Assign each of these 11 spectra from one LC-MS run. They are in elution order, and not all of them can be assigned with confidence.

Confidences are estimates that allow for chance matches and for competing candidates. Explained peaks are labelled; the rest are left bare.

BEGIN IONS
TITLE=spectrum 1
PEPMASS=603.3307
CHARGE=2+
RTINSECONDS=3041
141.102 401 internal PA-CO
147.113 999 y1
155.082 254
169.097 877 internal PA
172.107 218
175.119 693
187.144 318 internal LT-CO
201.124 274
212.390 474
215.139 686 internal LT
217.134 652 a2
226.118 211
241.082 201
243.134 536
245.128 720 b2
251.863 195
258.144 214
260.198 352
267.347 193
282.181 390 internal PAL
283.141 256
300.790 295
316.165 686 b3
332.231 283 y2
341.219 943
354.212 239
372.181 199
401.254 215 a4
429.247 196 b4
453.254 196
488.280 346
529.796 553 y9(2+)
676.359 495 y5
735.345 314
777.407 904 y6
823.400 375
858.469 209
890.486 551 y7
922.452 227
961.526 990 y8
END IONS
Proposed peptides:
1) FPALTSEQK[+57.0215]K | 75%
2) something unlisted | 25%

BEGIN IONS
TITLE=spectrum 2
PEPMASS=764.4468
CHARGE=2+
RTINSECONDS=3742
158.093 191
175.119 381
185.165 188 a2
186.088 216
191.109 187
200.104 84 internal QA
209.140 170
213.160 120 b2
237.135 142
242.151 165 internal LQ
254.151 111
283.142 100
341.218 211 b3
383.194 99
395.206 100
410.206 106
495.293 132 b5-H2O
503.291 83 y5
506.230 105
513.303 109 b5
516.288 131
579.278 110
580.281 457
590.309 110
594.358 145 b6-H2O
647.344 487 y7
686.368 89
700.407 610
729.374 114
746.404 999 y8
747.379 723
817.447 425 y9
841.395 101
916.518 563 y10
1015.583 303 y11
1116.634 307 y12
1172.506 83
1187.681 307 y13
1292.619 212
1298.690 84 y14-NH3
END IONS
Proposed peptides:
1) VLQATVVAVGSGGK[+57.0215]GK | 70%
2) something unlisted | 30%

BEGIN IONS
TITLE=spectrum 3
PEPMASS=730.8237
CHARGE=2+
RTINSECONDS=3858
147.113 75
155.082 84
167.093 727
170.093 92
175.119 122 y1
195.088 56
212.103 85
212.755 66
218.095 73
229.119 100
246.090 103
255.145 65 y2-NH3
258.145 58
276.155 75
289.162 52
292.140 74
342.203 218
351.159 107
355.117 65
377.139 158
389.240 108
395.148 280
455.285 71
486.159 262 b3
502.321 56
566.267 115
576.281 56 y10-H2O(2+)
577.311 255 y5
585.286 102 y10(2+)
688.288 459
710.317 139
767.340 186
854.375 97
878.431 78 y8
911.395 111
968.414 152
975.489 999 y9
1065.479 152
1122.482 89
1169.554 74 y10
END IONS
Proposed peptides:
1) MC[+57.0215]H[+57.0215]PSVDGFTPR | 40%
2) something unlisted | 60%

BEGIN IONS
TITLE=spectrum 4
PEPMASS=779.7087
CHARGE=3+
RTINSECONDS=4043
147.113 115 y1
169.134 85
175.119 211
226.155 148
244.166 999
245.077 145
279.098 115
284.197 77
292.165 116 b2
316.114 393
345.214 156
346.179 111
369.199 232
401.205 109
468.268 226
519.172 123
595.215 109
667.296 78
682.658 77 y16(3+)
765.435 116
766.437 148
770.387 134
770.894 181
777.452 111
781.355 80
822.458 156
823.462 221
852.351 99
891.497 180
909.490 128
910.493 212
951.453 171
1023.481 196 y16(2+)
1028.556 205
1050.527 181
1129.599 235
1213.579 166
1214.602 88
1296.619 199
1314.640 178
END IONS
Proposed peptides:
1) YKPVC[+57.0215]NQVEC[+57.0215]H[+57.0215]LYLNQSK | 30%
2) something unlisted | 70%

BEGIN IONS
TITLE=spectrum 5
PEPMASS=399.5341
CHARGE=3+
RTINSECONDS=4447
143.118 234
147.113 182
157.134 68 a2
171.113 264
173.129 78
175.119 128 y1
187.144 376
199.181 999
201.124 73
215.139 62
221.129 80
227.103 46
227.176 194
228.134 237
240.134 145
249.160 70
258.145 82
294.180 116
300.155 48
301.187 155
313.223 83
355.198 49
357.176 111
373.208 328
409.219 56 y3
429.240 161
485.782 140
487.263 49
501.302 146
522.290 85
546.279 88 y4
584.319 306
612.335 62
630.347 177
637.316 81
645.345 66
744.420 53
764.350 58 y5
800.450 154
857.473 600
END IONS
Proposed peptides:
1) LATFW[+31.9898]HYAR | 40%
2) something unlisted | 60%

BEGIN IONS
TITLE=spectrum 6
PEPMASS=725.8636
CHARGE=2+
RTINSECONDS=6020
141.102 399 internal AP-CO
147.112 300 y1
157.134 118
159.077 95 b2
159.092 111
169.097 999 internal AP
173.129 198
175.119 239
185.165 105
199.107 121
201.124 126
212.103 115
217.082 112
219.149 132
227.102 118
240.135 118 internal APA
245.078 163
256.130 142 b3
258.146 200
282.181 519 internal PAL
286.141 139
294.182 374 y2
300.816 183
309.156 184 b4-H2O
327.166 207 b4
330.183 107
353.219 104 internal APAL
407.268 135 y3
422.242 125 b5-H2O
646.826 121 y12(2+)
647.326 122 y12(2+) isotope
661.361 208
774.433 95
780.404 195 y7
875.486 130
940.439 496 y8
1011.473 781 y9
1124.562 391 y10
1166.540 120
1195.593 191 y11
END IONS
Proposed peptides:
1) SAPALAC[+57.0215]GNAMIFK | 99%
Modifications: carbamidomethylation on C7
Molecular formula: C63H103N17O18S2
Precursor mass error: +1.2 ppm
Bond coverage: 9 of 13

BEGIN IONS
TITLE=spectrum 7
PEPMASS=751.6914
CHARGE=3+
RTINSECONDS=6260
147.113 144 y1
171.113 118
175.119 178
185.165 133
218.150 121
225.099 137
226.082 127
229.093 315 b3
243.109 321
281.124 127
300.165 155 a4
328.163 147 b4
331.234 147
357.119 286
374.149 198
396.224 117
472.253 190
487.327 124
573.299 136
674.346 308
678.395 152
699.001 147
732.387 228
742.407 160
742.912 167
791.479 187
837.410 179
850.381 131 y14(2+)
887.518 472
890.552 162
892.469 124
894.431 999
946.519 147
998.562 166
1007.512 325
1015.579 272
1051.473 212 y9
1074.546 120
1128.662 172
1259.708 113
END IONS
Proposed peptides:
1) GGNVLITDTW[+31.9898]ISMGQEDEKK | 35%
2) something unlisted | 65%

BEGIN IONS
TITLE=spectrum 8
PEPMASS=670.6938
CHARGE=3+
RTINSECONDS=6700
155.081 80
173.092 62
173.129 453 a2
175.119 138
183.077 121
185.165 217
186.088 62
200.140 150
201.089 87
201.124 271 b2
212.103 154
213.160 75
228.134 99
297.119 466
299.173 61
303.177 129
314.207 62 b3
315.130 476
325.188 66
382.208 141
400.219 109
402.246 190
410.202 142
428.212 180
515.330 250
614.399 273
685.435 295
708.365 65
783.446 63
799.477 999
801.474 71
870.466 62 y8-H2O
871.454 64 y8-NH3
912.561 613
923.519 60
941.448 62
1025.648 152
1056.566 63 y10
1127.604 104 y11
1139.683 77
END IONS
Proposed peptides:
1) TVLMNPNIAS[-18.0106]VQTNEVGLK | 30%
2) TVLMNPNIASVQT[-18.0106]NEVGLK | 5%
3) something unlisted | 65%
The site of the modification is ambiguous.

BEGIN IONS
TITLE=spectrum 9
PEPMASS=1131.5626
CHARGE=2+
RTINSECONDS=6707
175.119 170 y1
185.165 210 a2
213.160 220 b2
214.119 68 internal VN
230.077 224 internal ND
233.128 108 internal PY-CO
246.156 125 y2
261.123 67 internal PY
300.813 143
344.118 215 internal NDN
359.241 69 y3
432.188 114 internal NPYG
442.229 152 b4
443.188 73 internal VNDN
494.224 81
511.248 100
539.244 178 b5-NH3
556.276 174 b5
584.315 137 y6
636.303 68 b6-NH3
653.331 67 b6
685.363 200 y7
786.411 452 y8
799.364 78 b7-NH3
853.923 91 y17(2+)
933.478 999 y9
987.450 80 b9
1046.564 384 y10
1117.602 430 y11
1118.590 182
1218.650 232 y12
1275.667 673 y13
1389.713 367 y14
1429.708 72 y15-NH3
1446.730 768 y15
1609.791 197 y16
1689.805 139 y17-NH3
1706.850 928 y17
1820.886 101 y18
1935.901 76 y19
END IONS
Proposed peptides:
1) IVNDNPYGNGTAIFTTN[-17.0265]GAIAR | 70%
2) something unlisted | 30%

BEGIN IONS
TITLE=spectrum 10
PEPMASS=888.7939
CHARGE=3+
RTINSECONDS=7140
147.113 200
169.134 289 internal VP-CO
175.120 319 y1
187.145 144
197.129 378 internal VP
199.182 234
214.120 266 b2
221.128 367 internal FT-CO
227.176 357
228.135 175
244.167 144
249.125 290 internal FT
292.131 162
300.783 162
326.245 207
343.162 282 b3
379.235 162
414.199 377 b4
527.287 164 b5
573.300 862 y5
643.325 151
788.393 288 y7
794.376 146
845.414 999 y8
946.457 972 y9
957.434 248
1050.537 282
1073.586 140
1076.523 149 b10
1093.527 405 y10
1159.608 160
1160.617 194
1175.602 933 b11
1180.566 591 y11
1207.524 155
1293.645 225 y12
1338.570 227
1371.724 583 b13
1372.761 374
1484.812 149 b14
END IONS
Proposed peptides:
1) [+57.0215]-VGEALVSHPEVPVISFTGSQPTAER | 60%
2) something unlisted | 40%

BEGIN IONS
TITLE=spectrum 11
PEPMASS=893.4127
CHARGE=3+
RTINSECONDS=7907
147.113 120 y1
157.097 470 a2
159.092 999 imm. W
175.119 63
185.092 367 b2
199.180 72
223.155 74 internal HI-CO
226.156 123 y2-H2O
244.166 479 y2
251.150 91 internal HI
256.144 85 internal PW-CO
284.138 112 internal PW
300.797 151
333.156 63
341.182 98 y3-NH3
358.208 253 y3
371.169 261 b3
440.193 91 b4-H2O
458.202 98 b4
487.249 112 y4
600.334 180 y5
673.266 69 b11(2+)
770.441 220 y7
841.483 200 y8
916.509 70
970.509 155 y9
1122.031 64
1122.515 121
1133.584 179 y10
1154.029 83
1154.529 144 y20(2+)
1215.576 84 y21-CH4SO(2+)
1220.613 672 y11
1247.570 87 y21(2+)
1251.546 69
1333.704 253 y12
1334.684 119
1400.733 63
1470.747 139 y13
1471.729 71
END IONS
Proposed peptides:
1) SPWSMDEN[+0.9840]LM[+15.9949]HISYEAGILENPK | 50%
2) SPWSM[+15.9949]DEN[+0.9840]LMHISYEAGILENPK | 45%
The site of the modification is ambiguous.

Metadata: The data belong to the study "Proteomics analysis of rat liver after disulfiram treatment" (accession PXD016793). Source species: Rattus norvegicus. Recorded for this sample: strain: Sprague-Dawley; material: liver; treatment: none (standard diet alone); dose: 0 mg/kg body weight; medium: standard diet; time: 12 weeks. Digested with trypsin. Fragmentation by HCD; spectra measured on Q Exactive.